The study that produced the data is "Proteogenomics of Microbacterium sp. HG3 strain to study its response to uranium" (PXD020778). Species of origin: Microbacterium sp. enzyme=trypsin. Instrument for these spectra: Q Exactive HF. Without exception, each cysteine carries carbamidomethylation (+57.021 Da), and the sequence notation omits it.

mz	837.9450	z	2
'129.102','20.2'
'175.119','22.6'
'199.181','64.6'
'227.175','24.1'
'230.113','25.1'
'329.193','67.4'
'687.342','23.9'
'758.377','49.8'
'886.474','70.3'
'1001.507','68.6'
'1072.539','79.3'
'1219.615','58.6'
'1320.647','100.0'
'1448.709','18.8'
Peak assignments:
175.12	y1+
329.19	y3+
687.34	y6+
758.38	y7+
886.47	y8+
1001.51	y9+
1072.54	y10+
1219.62	y11+
1320.65	y12+
1448.71	y13+
227.18	b2+
199.18	a2+
230.11	internal QT
Top hit: LLQTFADKAEQTPGR
Confidence in the match: 99%
Modified residues: none | Theoretical neutral mass: 1673.8737 Da | Error: +1.1 ppm | Intensity explained: 97% | Bond coverage: 10 of 14 | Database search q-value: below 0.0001 | Observed mass: 1673.875 Da